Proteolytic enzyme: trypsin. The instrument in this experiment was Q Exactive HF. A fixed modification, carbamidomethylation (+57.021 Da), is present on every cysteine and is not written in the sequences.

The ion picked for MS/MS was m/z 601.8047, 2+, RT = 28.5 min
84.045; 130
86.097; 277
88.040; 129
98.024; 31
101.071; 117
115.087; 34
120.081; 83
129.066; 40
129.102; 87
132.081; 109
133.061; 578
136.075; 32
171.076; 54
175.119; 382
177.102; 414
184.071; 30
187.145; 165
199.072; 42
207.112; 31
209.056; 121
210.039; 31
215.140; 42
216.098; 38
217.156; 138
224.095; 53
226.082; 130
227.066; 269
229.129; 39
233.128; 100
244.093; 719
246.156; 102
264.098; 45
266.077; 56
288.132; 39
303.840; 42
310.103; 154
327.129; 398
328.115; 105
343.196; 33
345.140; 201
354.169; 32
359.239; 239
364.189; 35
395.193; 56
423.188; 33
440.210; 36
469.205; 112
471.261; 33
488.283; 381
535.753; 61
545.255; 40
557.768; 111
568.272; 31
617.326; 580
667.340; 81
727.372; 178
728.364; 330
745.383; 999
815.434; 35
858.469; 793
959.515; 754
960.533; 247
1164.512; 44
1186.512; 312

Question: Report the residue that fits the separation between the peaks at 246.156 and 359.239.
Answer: The peaks are 113.083 apart, matching leucine or isoleucine (L/I) with residue mass 113.084.

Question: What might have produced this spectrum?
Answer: DQTLQEELAR, probability 0.99

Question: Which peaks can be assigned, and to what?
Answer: 175.12 y_1 +R, 246.16 y_2 +A, 359.24 y_3 +L, 488.28 y_4 +E, 617.33 y_5 +E, 745.38 y_6 +Q, 858.47 y_7 +L, 959.52 y_8 +T, 244.09 b_2 +DQ, 345.14 b_3 +T, 229.13 y_2-NH3, 727.37 y_6-H2O, 728.36 y_6-NH3, 364.19 y_6-H2O 2+, 226.08 b_2-H2O, 227.07 b_2-NH3, 327.13 b_3-H2O, 328.12 b_3-NH3, 440.21 b_4-H2O, 568.27 b_5-H2O, 88.04 a_1, 216.10 a_2, 187.15 internal TL-CO, 215.14 internal TL, 343.20 internal QTL, 84.05 E-H2O immonium, 86.10 L/I immonium, 101.07 Q immonium

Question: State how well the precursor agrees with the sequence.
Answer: The error is +0.8 ppm relative to the theoretical m/z of 601.8042.

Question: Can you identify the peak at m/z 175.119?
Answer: m/z 175.119: y_1, the last residue (R), charge 1+.

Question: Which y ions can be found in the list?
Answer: y1, y2, y3, y4, y5, y6, y7 and y8.

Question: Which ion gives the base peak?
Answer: m/z 745.383 is y_6: the last 6 residues (QEELAR), charge 1+.